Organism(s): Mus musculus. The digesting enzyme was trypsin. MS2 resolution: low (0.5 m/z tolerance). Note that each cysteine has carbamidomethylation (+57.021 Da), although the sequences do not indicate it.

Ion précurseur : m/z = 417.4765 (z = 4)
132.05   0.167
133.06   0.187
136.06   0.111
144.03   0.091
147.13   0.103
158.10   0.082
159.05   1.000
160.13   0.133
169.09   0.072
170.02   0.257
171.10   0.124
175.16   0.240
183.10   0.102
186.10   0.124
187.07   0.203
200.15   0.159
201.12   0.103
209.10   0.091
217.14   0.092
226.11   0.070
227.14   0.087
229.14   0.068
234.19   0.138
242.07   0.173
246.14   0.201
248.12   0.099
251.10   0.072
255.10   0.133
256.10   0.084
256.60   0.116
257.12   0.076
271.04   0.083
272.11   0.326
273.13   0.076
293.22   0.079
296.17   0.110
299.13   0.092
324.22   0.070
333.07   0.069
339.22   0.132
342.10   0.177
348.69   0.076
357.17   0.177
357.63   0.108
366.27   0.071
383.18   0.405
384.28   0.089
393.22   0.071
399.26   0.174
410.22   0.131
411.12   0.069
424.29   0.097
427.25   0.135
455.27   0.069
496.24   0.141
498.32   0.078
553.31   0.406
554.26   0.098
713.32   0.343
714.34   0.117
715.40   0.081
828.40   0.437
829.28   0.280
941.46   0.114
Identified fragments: y1 +R 175.16, y2 +A 246.14, y3 +H 383.18, y4 +I 496.24, y5 +G 553.31, y6 +C 713.32, y6²⁺ 357.17, y7 +D 828.40, y8 +I 941.46, b2 +IK 242.07, b4 +NA 427.25, y1-NH3 158.10, y2-NH3 229.14, y3-NH3 366.27, b3-NH3 339.22, b4-NH3 410.22, a4 399.26, imm. W 159.05, y3 iso1 384.28, y5 iso1 554.26, y6 iso1 714.34, y7 iso1 829.28
Peptide candidates:
1) IKNAIWIDCGIHAR | confident
Precursor mass error: -0.3 ppm | Share of listed intensity explained: 51% | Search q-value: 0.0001 | Stretches of unproven order: I1-K2, N3-A4, I5-W6